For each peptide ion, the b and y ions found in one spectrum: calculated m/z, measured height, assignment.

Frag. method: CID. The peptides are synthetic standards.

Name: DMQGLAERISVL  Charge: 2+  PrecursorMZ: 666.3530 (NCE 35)
<peaks>
    231.170 | 0.194 = y2+
    318.202 | 0.083 = y3+
    375.133 | 0.056 = b3+
    431.286 | 0.111 = y4+
    432.155 | 0.083 = b4+
    451.213 | 0.083 = b8++
    507.755 | 0.167 = b9++
    543.319 | 0.333 = y10++
    545.239 | 0.222 = b5+
    551.271 | 0.278 = b10++
    587.388 | 0.417 = y5+
    600.806 | 1.000 = b11++
    608.840 | 0.306 = y11++
    616.276 | 0.194 = b6+
    716.430 | 0.306 = y6+
    745.319 | 0.139 = b7+
    787.467 | 0.444 = y7+
    900.551 | 0.083 = y8+
    901.420 | 0.306 = b8+
    957.573 | 0.222 = y9+
    1014.504 | 0.500 = b9+
    1085.631 | 0.056 = y10+
    1101.536 | 0.639 = b10+
    1200.604 | 0.083 = b11+
</peaks>

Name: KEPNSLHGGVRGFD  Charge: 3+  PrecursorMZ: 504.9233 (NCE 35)
<peaks>
    258.145 | 0.010 = b2+
    403.711 | 0.070 = b7++
    422.707 | 0.170 = y8++
    432.222 | 0.020 = b8++
    460.733 | 0.040 = b9++
    522.765 | 0.020 = y10++
    556.273 | 0.010 = b5+
    579.786 | 0.010 = y11++
    628.313 | 1.000 = y12++
    650.326 | 0.030 = y6+
    669.357 | 0.050 = b6+
    690.363 | 0.010 = b13++
    692.834 | 0.090 = y13++
    707.347 | 0.180 = y7+
    844.406 | 0.060 = y8+
</peaks>

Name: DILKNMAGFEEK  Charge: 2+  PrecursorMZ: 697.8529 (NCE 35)
<peaks>
    229.118 | 0.080 = b2+
    276.155 | 0.060 = y2+
    340.666 | 0.040 = y6++
    342.202 | 0.070 = b3+
    358.194 | 0.010 = b6++
    393.713 | 0.040 = b7++
    405.198 | 0.070 = y3+
    406.186 | 0.010 = y7++
    422.223 | 0.030 = b8++
    463.208 | 0.040 = y8++
    470.297 | 0.150 = b4+
    495.758 | 0.020 = b9++
    527.255 | 0.260 = y9++
    552.266 | 0.150 = y4+
    560.279 | 0.060 = b10++
    583.797 | 0.660 = y10++
    584.340 | 0.080 = b5+
    609.288 | 0.280 = y5+
    624.800 | 0.180 = b11++
    640.339 | 0.590 = y11++
    680.325 | 1.000 = y6+
    715.381 | 0.060 = b6+
    786.418 | 0.100 = b7+
    811.365 | 0.290 = y7+
    843.439 | 0.050 = b8+
    925.408 | 0.830 = y8+
    990.508 | 0.060 = b9+
    1053.503 | 0.200 = y9+
    1119.550 | 0.140 = b10+
    1166.587 | 0.070 = y10+
    1248.593 | 0.120 = b11+
</peaks>

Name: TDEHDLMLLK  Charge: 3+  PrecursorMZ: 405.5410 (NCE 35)
<peaks>
    147.113 | 0.060 = y1+
    187.144 | 0.030 = y3++
    217.082 | 0.180 = b2+
    242.095 | 0.060 = b4++
    252.664 | 0.030 = y4++
    260.197 | 0.070 = y2+
    299.609 | 0.100 = b5++
    309.206 | 0.030 = y5++
    356.151 | 0.060 = b6++
    366.720 | 0.020 = y6++
    373.281 | 0.350 = y3+
    421.671 | 0.020 = b7++
    435.249 | 0.120 = y7++
    478.213 | 0.030 = b8++
    483.183 | 0.020 = b4+
    499.771 | 0.560 = y8++
    504.321 | 0.300 = y4+
    534.755 | 0.020 = b9++
    557.284 | 1.000 = y9++
    598.210 | 0.050 = b5+
    617.405 | 0.080 = y5+
    711.294 | 0.070 = b6+
    732.432 | 0.090 = y6+
    842.335 | 0.030 = b7+
    955.419 | 0.040 = b8+
</peaks>

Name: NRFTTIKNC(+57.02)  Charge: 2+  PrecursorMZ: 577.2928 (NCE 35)
<peaks>
    179.048 | 0.050 = y1+
    271.151 | 0.050 = b2+
    293.091 | 0.430 = y2+
    368.687 | 0.010 = y6++
    418.220 | 0.030 = b3+
    421.186 | 0.340 = y3+
    431.251 | 0.050 = b7++
    488.272 | 0.730 = b8++
    519.267 | 0.110 = b4+
    520.271 | 0.030 = y8++
    534.270 | 0.090 = y4+
    620.315 | 0.120 = b5+
    635.318 | 0.070 = y5+
    733.399 | 0.760 = b6+
    736.366 | 0.020 = y6+
    861.494 | 1.000 = b7+
    883.434 | 0.050 = y7+
    975.537 | 0.070 = b8+
</peaks>

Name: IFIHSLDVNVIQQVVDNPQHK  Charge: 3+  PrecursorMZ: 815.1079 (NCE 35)
<peaks>
    261.160 | 0.050 = b2+
    284.172 | 0.040 = y2+
    312.167 | 0.020 = y5++
    356.213 | 0.020 = b6++
    374.244 | 0.020 = b3+
    412.230 | 0.010 = y3+
    419.214 | 0.020 = y7++
    468.749 | 0.020 = y8++
    509.283 | 0.190 = y4+
    511.303 | 0.120 = b4+
    520.282 | 0.090 = b9++
    532.778 | 0.020 = y9++
    569.816 | 0.110 = b10++
    596.807 | 0.040 = y10++
    598.335 | 0.080 = b5+
    623.326 | 0.390 = y5+
    626.358 | 0.040 = b11++
    653.349 | 0.080 = y11++
    702.883 | 0.030 = y12++
    711.419 | 0.060 = b6+
    738.353 | 0.310 = y6+
    754.417 | 0.240 = b13++
    759.905 | 0.080 = y13++
    803.951 | 0.120 = b14++
    826.446 | 0.070 = b7+
    837.421 | 0.570 = y7+
    853.485 | 0.030 = b15++
    866.952 | 0.230 = y15++
    910.999 | 0.120 = b16++
    923.495 | 0.350 = y16++
    925.514 | 0.140 = b8+
    936.490 | 0.280 = y8+
    967.010 | 1.000 = y17++
    968.020 | 0.250 = b17++
    1035.540 | 0.680 = y18++
    1039.557 | 0.190 = b9+
    1064.548 | 0.170 = y9+
    1080.576 | 0.030 = b19++
    1092.082 | 0.250 = y19++
    1138.625 | 0.380 = b10+
    1149.105 | 0.190 = b20++
    1165.616 | 0.010 = y20++
    1192.607 | 0.160 = y10+
    1251.710 | 0.230 = b11+
    1305.691 | 0.070 = y11+
    1379.768 | 0.070 = b12+
    1507.827 | 0.020 = b13+
    1606.895 | 0.010 = b14+
</peaks>

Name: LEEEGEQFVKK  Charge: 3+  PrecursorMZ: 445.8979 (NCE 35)
<peaks>
    147.113 | 0.020 = y1+
    243.134 | 0.240 = b2+
    275.208 | 0.010 = y2+
    325.205 | 0.020 = y5++
    372.177 | 0.020 = b3+
    374.276 | 0.090 = y3+
    418.237 | 0.210 = y7++
    482.759 | 0.140 = y8++
    501.219 | 0.010 = b4+
    521.345 | 0.040 = y4+
    547.280 | 1.000 = y9++
    611.801 | 0.800 = y10++
    649.403 | 0.020 = y5+
    687.283 | 0.010 = b6+
    835.467 | 0.020 = y7+
</peaks>

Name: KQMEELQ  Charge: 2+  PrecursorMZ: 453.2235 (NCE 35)
<peaks>
    147.076 | 0.333 = y1+
    257.161 | 0.056 = b2+
    260.160 | 0.333 = y2+
    380.189 | 0.056 = b6++
    388.201 | 0.194 = b3+
    389.203 | 0.181 = y3+
    517.244 | 0.167 = b4+
    518.246 | 0.181 = y4+
    646.286 | 0.361 = b5+
    649.286 | 0.111 = y5+
    759.371 | 1.000 = b6+
</peaks>

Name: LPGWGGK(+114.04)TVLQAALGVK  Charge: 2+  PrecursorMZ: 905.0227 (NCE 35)
<peaks>
    268.166 | 0.020 = b3+
    303.203 | 0.130 = y3+
    416.287 | 0.140 = y4+
    449.790 | 0.010 = y9++
    454.245 | 0.100 = b4+
    456.240 | 0.010 = b8++
    487.324 | 0.190 = y5+
    500.314 | 0.020 = y10++
    511.266 | 0.050 = b5+
    558.361 | 0.230 = y6+
    562.317 | 0.010 = b10++
    568.288 | 0.060 = b6+
    621.382 | 0.050 = y11++
    626.346 | 0.030 = b11++
    649.893 | 0.060 = y12++
    661.864 | 0.040 = b12++
    678.404 | 0.140 = y13++
    686.420 | 0.240 = y7+
    697.383 | 0.140 = b13++
    753.925 | 0.060 = b14++
    771.444 | 0.220 = y14++
    782.436 | 0.230 = b15++
    799.504 | 0.910 = y8+
    810.426 | 0.250 = b7+
    831.970 | 0.280 = b16++
    848.481 | 1.000 = y16++
    898.572 | 0.080 = y9+
    911.473 | 0.050 = b8+
    999.620 | 0.500 = y10+
    1010.542 | 0.180 = b9+
    1123.626 | 0.140 = b10+
    1241.758 | 0.090 = y11+
    1251.684 | 0.110 = b11+
    1298.779 | 0.170 = y12+
    1322.722 | 0.080 = b12+
    1355.801 | 0.420 = y13+
    1393.759 | 0.120 = b13+
    1506.843 | 0.120 = b14+
    1541.880 | 0.030 = y14+
    1563.864 | 0.020 = b15+
    1598.901 | 0.120 = y15+
    1662.933 | 0.030 = b16+
</peaks>

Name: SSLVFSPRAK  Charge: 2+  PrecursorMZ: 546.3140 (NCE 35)
<peaks>
    288.155 | 0.190 = b3+
    353.206 | 0.020 = y6++
    387.224 | 0.120 = b4+
    402.740 | 0.130 = y7++
    459.282 | 0.210 = y8++
    471.304 | 0.180 = y4+
    502.798 | 0.050 = y9++
    534.292 | 0.040 = b5+
    558.336 | 0.380 = y5+
    621.324 | 0.020 = b6+
    705.404 | 1.000 = y6+
    804.473 | 0.240 = y7+
    917.557 | 0.020 = y8+
    945.515 | 0.020 = b9+
</peaks>

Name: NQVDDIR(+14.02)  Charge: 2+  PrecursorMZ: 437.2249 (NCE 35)
<peaks>
    189.135 | 0.050 = y1+
    243.109 | 0.440 = b2+
    302.219 | 0.080 = y2+
    342.177 | 0.180 = b3+
    380.203 | 0.050 = y6++
    417.246 | 0.060 = y3+
    457.204 | 0.010 = b4+
    532.273 | 0.450 = y4+
    572.231 | 0.040 = b5+
    631.341 | 1.000 = y5+
    685.315 | 0.010 = b6+
</peaks>

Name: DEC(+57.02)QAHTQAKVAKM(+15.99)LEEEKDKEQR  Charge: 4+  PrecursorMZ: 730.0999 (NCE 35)
<peaks>
    245.077 | 0.049 = b2+
    303.178 | 0.268 = y2+
    402.222 | 0.098 = y6++
    405.107 | 0.073 = b3+
    432.220 | 0.073 = y3+
    466.743 | 0.122 = y7++
    531.265 | 0.098 = y8++
    533.166 | 0.024 = b4+
    550.610 | 0.049 = y13+++
    560.315 | 0.293 = y4+
    583.633 | 0.049 = y14+++
    585.254 | 0.049 = b10++
    595.786 | 0.049 = y9++
    604.203 | 0.073 = b5+
    626.331 | 0.098 = y15+++
    634.788 | 0.098 = b11++
    650.010 | 0.122 = y16+++
    652.328 | 0.049 = y10++
    662.640 | 0.073 = b17+++
    670.307 | 0.293 = b12++
    675.342 | 0.244 = y5+
    692.697 | 0.293 = y17+++
    705.654 | 0.268 = b18+++
    734.354 | 0.024 = b13++
    741.262 | 0.073 = b6+
    748.353 | 0.122 = b19+++
    772.065 | 0.463 = y19+++
    786.695 | 0.219 = b20+++
    789.893 | 0.244 = y12++
    795.745 | 0.195 = y20+++
    803.437 | 0.098 = y6+
    825.412 | 0.268 = y13++
    829.393 | 0.073 = b21+++
    838.431 | 0.293 = y21+++
    842.310 | 0.049 = b7+
    864.414 | 0.171 = b15++
    872.407 | 0.585 = b22+++
    874.946 | 0.293 = y14++
    891.774 | 1.000 = y22+++
    915.094 | 0.098 = b23+++
    928.935 | 0.122 = b16++
    932.480 | 0.098 = y7+
    934.789 | 0.024 = y23+++
    938.993 | 0.098 = y15++
    970.368 | 0.049 = b8+
    974.512 | 0.098 = y16++
    993.456 | 0.195 = b17++
    1038.541 | 0.024 = y17++
    1041.405 | 0.122 = b9+
    1057.978 | 0.098 = b18++
    1061.522 | 0.049 = y8+
    1089.065 | 0.049 = y18++
    1169.500 | 0.049 = b10+
</peaks>

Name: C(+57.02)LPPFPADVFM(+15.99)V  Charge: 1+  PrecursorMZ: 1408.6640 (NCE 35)
<peaks>
    783.386 | 0.010 = b7+
    794.375 | 0.100 = y7+
    941.444 | 0.020 = y8+
    997.481 | 0.060 = b9+
    1038.496 | 0.020 = y9+
    1135.549 | 1.000 = y10+
    1144.550 | 0.040 = b10+
    1291.585 | 0.060 = b11+
</peaks>

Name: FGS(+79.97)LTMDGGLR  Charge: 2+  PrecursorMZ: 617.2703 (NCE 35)
<peaks>
    175.119 | 0.020 = y1+
    205.097 | 0.050 = b2+
    259.140 | 0.010 = y5++
    288.203 | 0.140 = y2+
    345.224 | 0.050 = y3+
    372.096 | 0.150 = b3+
    375.184 | 0.030 = y7++
    402.246 | 0.460 = y4+
    431.726 | 0.020 = y8++
    485.180 | 0.070 = b4+
    517.273 | 0.540 = y5+
    543.736 | 0.060 = y10++
    586.227 | 0.120 = b5+
    648.313 | 0.750 = y6+
    717.268 | 0.030 = b6+
    749.361 | 1.000 = y7+
    832.295 | 0.130 = b7+
    862.445 | 0.220 = y8+
    889.316 | 0.010 = b8+
    946.338 | 0.010 = b9+
    1029.443 | 0.090 = y9+
    1059.422 | 0.040 = b10+
    1086.465 | 0.070 = y10+
</peaks>